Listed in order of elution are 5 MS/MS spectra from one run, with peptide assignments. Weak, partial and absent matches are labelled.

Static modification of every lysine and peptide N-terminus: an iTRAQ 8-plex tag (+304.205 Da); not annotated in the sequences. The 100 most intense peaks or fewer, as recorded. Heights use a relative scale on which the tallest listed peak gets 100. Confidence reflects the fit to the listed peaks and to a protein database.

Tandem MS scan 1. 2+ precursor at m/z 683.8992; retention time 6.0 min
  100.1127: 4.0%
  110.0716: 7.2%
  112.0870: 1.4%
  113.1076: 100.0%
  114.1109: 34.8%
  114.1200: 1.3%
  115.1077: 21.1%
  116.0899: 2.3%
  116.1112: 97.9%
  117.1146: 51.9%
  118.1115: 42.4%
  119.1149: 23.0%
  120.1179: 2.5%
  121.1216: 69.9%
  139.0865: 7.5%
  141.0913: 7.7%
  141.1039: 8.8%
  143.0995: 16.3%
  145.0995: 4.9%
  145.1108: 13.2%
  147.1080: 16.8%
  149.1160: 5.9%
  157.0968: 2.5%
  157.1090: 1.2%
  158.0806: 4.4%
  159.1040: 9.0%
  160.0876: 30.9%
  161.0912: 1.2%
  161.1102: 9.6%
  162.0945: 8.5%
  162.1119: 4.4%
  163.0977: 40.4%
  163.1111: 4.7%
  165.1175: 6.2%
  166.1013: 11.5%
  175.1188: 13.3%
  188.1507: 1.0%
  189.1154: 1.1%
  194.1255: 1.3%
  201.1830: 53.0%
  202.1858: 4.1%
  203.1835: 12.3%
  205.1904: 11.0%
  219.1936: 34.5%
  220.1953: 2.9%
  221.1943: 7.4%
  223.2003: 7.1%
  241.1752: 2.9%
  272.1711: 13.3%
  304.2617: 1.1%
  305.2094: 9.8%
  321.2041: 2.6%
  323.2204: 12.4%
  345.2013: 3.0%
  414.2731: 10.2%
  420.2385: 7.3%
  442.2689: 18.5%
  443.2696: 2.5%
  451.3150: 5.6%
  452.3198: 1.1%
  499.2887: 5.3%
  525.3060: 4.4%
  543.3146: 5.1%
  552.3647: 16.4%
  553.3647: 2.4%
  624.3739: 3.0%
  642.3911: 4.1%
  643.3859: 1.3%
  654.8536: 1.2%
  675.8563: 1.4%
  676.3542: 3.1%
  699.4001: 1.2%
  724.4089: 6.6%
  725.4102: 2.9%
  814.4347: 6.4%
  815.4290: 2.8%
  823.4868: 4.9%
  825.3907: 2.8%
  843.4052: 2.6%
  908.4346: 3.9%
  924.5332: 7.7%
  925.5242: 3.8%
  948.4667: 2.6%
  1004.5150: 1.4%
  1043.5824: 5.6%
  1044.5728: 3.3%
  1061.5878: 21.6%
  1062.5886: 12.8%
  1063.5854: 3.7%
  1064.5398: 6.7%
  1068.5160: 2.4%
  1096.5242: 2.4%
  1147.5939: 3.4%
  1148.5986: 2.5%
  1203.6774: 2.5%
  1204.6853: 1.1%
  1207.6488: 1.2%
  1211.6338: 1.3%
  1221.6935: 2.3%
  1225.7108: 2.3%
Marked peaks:
- 451.32: y1 +K
- 552.36: y2 +T
- 724.41: y4 +GD
- 823.49: y5 +V
- 924.53: y6 +T
- 442.27: b1 +H
- 543.31: b2 +T
- 642.39: b3 +V
- 699.40: b4 +G
- 814.43: b5 +D
- 525.31: b2-H2O
- 624.37: b3-H2O
- 414.27: a1
- 110.07: immonium H
- 305.21: cleaved tag
- 113.11: reporter ion
- 114.11: reporter ion
- 114.12: reporter ion
- 115.11: reporter ion
- 116.11: reporter ion
- 117.11: reporter ion
- 118.11: reporter ion
- 119.11: reporter ion
- 120.12: reporter ion
- 121.12: reporter ion
- 443.27: b1 isotope
- 452.32: y1 isotope
- 553.36: y2 isotope
- 725.41: y4 isotope
Peptide candidates:
#1 HTVGDTK with an M+1 precursor	99%
Modified residues: only the fixed ones
Observed mass: 1365.784 Da (M+1 peak)

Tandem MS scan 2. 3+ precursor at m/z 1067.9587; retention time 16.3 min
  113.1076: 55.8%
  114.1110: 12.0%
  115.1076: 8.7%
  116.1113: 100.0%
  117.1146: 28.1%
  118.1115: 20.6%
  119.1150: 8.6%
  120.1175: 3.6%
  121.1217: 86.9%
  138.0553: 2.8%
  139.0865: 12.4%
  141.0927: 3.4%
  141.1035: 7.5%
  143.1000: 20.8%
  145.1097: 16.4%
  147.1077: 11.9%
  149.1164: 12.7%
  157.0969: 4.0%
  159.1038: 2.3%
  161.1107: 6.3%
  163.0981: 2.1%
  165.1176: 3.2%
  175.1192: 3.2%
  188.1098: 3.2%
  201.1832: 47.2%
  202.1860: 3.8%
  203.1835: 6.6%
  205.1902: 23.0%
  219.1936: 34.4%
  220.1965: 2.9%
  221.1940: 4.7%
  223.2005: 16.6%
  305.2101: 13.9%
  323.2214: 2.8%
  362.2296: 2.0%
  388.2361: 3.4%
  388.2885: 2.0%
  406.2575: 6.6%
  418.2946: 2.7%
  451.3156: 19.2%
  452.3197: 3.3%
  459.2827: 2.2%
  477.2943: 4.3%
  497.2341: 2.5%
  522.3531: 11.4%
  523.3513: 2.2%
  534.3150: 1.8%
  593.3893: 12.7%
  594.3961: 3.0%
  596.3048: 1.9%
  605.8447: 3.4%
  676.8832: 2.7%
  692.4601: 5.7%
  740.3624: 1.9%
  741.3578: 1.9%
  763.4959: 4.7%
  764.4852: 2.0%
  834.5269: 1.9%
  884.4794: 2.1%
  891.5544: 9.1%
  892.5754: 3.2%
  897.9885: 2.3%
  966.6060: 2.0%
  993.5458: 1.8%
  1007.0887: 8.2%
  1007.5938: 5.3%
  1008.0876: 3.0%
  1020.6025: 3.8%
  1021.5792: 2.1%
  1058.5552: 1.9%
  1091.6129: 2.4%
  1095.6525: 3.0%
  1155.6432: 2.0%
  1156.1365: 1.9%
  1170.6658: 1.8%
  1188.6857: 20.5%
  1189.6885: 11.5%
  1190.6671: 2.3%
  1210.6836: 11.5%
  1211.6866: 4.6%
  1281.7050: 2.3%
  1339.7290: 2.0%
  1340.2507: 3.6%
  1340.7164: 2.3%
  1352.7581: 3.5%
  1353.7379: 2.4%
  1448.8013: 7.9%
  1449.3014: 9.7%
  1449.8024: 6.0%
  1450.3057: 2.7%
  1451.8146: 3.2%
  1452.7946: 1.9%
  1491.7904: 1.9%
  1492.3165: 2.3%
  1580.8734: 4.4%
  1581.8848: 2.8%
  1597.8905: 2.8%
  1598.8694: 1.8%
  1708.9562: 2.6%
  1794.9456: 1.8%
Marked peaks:
- 451.32: y1 +K
- 522.35: y2 +A
- 593.39: y3 +A
- 692.46: y4 +V
- 763.50: y5 +A
- 834.53: y6 +A
- 891.55: y7 +G
- 1020.60: y8 +E
- 1091.61: y9 +A
- 1188.69: y10 +P
- 406.26: b1 +T
- 477.29: b2 +A
- 534.32: b3 +G
- 966.61: b4 +K
- 1095.65: b5 +E
- 1210.68: b6 +D
- 605.84: b6 2+
- 1281.71: b7 +A
- 1352.76: b8 +A
- 676.88: b8 2+
- 1451.81: b9 +V
- 1580.87: b10 +E
- 1007.09: b11 2+ +K
- 1155.64: b14 2+ +PAE
- 1340.25: b19 2+
- 1170.67: y10-H2O
- 459.28: b2-H2O
- 497.23: int. PAEGAA
- 305.21: cleaved tag
- 113.11: reporter ion
- 114.11: reporter ion
- 115.11: reporter ion
- 116.11: reporter ion
- 117.11: reporter ion
- 118.11: reporter ion
- 119.12: reporter ion
- 120.12: reporter ion
- 121.12: reporter ion
- 452.32: y1 isotope
- 594.40: y3 isotope
- 1007.59: b11 2+ isotope
- 1008.09: b11 2+ 2nd isotope
- 1156.14: b14 2+ isotope
- 1189.69: y10 isotope
- 1211.69: b6 isotope
- 1581.88: b10 isotope
Peptide candidates:
#1 TAGKEDAAVEKPAEGAAVAAK with an M+1 precursor	99%
Modified residues: only the fixed ones
From protein: Myristoylated alanine-rich C-kinase substrate (A0A3Q1EGV6)
Protein positions: 8-28
Organism: Acanthochromis polyacanthus
Observed mass: 3200.854 Da (M+1 peak)

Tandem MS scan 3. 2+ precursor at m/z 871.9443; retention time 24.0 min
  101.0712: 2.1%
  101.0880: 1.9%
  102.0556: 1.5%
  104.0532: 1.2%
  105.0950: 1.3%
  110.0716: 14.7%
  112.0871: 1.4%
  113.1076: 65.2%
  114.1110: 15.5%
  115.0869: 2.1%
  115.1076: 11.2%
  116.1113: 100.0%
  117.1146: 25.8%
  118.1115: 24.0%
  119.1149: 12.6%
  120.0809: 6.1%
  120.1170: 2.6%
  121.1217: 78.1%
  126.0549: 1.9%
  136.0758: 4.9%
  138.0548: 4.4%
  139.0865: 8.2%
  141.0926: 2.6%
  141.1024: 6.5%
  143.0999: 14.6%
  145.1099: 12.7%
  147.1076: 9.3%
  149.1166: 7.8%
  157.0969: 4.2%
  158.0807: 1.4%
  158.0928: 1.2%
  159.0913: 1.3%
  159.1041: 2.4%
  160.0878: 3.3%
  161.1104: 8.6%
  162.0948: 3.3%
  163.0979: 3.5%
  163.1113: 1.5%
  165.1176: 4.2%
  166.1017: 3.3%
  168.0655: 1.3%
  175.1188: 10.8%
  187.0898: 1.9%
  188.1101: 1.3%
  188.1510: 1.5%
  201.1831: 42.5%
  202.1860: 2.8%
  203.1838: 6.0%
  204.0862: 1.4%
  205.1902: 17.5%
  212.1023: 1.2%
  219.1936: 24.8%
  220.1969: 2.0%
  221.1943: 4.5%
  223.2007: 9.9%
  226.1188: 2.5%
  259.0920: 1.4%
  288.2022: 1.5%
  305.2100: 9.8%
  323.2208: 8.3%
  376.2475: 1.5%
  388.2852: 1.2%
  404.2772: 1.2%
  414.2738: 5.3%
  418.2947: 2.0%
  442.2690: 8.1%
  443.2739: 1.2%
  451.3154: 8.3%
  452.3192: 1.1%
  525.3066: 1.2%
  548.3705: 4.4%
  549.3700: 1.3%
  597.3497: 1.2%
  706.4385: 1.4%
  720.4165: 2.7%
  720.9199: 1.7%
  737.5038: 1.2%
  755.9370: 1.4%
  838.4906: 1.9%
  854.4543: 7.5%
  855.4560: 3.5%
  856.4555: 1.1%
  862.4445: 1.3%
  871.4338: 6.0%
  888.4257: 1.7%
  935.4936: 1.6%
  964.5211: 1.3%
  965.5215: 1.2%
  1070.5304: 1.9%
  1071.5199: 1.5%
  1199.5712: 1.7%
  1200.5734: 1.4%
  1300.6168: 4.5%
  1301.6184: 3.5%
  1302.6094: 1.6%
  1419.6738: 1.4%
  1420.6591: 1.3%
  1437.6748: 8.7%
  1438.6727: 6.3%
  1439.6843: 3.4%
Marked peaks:
- 175.12: y1 +R
- 854.45: y7
- 1070.53: y9 +TD
- 1199.57: y10 +E
- 1300.62: y11 +T
- 442.27: b1 +H
- 888.43: b5
- 158.09: y1-NH3
- 525.31: b2-H2O
- 414.27: a1
- 862.44: prec-H2O 2+
- 102.06: immonium E
- 110.07: immonium H
- 112.09: immonium R-NH3
- 305.21: cleaved tag
- 113.11: reporter ion
- 114.11: reporter ion
- 115.11: reporter ion
- 116.11: reporter ion
- 117.11: reporter ion
- 118.11: reporter ion
- 119.11: reporter ion
- 120.12: reporter ion
- 121.12: reporter ion
- 443.27: b1 isotope
- 855.46: y7 isotope
- 856.46: y7 2nd isotope
- 1200.57: y10 isotope
- 1301.62: y11 isotope
Peptide candidates:
#1 HTETDFSNLFAR with an M+1 precursor	95%
Modified residues: only the fixed ones
Observed mass: 1741.874 Da (M+1 peak)

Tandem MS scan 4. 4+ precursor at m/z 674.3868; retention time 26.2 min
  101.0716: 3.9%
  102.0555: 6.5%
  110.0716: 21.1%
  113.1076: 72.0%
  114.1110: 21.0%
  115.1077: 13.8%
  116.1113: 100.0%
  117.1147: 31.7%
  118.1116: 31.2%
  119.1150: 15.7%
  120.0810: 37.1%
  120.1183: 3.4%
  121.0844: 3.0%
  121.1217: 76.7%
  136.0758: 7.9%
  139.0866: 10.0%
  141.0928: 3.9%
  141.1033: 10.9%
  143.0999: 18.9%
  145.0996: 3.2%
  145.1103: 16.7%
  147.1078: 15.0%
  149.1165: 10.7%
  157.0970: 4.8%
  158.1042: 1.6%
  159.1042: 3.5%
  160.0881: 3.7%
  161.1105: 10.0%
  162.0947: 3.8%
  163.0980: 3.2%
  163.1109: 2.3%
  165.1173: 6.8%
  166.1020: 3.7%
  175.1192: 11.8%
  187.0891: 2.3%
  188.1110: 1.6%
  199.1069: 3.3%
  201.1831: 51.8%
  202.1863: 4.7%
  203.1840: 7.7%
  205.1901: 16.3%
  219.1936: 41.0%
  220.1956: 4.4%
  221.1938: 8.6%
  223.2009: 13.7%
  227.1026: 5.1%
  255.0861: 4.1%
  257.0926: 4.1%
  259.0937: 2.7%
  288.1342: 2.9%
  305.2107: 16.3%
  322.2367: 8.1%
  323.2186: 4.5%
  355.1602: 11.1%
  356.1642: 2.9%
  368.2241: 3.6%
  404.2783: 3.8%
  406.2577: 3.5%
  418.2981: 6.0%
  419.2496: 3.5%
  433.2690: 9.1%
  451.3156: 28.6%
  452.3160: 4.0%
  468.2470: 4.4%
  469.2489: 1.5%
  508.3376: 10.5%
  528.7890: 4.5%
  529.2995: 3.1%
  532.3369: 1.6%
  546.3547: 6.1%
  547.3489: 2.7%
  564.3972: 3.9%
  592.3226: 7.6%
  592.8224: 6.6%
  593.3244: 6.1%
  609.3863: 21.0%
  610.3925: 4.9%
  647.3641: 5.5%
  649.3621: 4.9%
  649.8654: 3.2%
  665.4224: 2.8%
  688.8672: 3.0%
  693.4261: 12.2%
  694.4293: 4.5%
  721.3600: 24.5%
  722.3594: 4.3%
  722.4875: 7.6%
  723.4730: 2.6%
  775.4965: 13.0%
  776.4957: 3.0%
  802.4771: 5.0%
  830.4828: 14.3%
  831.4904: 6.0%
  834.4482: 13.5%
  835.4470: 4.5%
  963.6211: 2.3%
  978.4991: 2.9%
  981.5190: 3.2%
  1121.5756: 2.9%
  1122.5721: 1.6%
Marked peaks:
- 451.32: y1 +K
- 564.40: y2 +I
- 775.50: y4 +PN
- 406.26: b1 +T
- 592.32: b3 +GE
- 721.36: b4 +E
- 834.45: b5 +I
- 981.52: b6 +F
- 1121.58: b8-H2O
- 102.06: immonium E
- 305.21: cleaved tag
- 113.11: reporter ion
- 114.11: reporter ion
- 115.11: reporter ion
- 116.11: reporter ion
- 117.11: reporter ion
- 118.11: reporter ion
- 119.12: reporter ion
- 120.12: reporter ion
- 121.12: reporter ion
- 452.32: y1 isotope
- 593.32: b3 isotope
- 722.36: b4 isotope
- 776.50: y4 isotope
- 835.45: b5 isotope
- 1122.57: b8-H2O isotope
Peptide candidates:
#1 TGEEIFGTISM(+15.99)KPNIK with an M+1 precursor	99%
Modified residues: oxidation on M11
Observed mass: 2693.518 Da (M+1 peak)

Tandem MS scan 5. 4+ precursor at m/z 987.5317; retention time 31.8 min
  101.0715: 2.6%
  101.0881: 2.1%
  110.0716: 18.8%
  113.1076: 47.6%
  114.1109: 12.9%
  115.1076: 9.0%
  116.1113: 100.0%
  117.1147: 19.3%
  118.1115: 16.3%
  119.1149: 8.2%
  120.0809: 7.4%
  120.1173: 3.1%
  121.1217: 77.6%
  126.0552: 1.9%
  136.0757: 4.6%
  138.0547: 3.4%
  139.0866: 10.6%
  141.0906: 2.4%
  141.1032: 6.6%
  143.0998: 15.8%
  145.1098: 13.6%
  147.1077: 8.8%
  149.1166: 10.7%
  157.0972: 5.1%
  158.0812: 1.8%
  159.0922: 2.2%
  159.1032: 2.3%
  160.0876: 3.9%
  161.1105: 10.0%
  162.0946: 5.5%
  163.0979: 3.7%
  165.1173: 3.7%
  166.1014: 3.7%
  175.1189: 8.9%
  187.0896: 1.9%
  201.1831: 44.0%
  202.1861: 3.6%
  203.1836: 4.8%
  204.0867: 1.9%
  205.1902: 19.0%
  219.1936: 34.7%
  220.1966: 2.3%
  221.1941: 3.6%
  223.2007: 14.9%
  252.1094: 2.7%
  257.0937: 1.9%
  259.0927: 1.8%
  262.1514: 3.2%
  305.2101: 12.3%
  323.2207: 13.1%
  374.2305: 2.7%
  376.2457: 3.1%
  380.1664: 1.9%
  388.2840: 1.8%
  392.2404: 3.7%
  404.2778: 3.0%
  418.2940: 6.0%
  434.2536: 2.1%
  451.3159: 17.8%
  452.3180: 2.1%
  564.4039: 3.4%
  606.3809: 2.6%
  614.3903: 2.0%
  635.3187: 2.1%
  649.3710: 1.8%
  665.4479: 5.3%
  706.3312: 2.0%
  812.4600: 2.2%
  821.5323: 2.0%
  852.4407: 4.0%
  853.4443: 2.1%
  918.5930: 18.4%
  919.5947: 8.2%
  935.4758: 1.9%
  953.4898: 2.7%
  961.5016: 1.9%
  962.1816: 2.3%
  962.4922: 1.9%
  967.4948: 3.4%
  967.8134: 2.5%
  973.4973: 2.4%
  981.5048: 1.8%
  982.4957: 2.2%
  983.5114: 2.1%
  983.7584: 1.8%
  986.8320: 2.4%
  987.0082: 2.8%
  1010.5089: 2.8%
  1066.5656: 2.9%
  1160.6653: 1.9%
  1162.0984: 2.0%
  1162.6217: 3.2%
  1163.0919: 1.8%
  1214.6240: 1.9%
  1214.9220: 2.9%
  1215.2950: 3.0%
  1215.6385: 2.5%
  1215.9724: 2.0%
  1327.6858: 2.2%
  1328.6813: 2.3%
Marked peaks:
- 451.32: y1 +K
- 564.40: y2 +L
- 665.45: y3 +T
- 821.53: y5 +GV
- 918.59: y6 +P
- 1160.67: y8 +NQ
- 649.37: y9 2+ +H
- 812.46: y12 2+ +PTQ
- 392.24: b1 +S
- 606.38: b3 +TL
- 852.44: b5 +MD
- 953.49: b6 +T
- 1066.57: b7 +L
- 1327.69: b9 +FN
- 1162.10: b15 2+
- 967.49: b20 3+
- 961.50: y15-NH3 2+
- 935.48: b6-H2O
- 380.17: int. QHN
- 101.07: immonium Q
- 110.07: immonium H
- 305.21: cleaved tag
- 113.11: reporter ion
- 114.11: reporter ion
- 115.11: reporter ion
- 116.11: reporter ion
- 117.11: reporter ion
- 118.11: reporter ion
- 119.11: reporter ion
- 120.12: reporter ion
- 121.12: reporter ion
- 452.32: y1 isotope
- 853.44: b5 isotope
- 919.59: y6 isotope
- 1328.68: b9 isotope
Peptide candidates:
#1 STLMDTLFNTKFEGEPTQHNQPGVTLK with an M+1 precursor	80%
#2 STLMDTLFNTKFEGEPTQHN(+0.98)QPGVTLK	5%
#3 STLMDTLFNTKFEGEPTQ(+0.98)HNQPGVTLK	5%
A deamidated peptide is hard to tell from a heavier isotope of the unmodified one.
Observed mass: 3946.098 Da (M+1 peak)

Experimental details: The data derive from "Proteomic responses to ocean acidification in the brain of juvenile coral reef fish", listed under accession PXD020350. In terms of species, the sample is from Acanthochromis polyacanthus. Sample conditions: material: whole brain; time: juvenile, 5 weeks old; extract: protein, tryptic peptides, SCX fractionated; mixed channels: control and elevated CO2 (short-term, long-term, inter-generational) for sensitive and tolerant parental phenotypes. Digestion protease: trypsin. Measurements were performed with Q Exactive HF as the instrument.